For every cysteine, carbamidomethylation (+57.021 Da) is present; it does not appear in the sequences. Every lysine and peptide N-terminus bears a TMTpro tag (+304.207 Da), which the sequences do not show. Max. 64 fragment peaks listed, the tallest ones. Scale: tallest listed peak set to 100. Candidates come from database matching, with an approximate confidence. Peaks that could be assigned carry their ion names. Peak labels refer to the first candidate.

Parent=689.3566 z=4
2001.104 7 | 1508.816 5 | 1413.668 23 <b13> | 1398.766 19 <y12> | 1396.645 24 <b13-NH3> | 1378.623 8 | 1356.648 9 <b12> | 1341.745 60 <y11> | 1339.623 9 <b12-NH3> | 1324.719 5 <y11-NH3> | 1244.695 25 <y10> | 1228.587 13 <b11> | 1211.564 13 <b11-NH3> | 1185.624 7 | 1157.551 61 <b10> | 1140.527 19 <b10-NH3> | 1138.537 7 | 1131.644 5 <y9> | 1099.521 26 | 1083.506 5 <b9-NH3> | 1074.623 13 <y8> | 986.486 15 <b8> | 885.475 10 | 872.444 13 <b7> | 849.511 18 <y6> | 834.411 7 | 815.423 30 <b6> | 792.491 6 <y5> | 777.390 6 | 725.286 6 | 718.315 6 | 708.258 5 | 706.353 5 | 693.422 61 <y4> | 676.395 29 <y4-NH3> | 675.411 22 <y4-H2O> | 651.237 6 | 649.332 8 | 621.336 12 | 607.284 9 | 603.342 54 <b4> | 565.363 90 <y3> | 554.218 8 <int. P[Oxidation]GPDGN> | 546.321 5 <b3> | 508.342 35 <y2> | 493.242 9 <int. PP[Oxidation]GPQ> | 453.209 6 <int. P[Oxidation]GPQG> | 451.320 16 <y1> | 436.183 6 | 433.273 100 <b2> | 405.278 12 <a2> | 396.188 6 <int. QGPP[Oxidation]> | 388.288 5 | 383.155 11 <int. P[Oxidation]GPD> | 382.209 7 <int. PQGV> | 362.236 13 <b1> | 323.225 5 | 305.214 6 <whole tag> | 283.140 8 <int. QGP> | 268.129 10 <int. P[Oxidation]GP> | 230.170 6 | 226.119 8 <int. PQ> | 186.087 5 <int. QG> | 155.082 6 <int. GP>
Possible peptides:
  GAP[Oxidation]GPDGNNGAQGPP[Oxidation]GPQGVQGGK | probable, 90%
Molecular formula: C103[13C]14H186N32[15N]4O40; Calculated mass: 2753.3978 Da; Precursor mass error: -0.2 ppm; Backbone bonds with an ion: 20 of 23; Protein's organism: Rattus norvegicus; Precursor neutral mass: 2753.397 Da; Order taken from the database: P5-D6, N9-G10, P17-Q18

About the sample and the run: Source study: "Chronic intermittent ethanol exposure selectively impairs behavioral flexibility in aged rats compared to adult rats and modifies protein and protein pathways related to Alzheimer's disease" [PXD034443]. The sample is from Rattus norvegicus. Experimental condition: material: hippocampus; time: young adult (8 weeks old at start); tmt mix: ethanol gavage and water gavage rats; fraction: 20. Digest: trypsin. The data come from Q Exactive HF.